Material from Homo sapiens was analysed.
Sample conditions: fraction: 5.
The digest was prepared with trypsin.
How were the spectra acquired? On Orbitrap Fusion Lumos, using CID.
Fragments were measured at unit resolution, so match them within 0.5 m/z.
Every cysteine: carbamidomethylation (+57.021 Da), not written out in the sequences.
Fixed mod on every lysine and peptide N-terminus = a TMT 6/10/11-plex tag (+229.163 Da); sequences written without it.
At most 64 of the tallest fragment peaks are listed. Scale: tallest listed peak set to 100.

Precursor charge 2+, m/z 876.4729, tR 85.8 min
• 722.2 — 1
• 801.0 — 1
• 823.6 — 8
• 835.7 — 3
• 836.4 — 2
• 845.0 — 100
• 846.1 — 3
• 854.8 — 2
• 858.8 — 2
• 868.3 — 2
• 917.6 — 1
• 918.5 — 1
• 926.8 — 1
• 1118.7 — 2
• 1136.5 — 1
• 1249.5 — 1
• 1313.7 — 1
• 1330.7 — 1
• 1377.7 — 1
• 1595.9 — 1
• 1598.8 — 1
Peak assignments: 868.3 [p-NH3^2+]
Assignment: EM[Oxidation]ESIWNLQK (0.60); or anything else (0.40)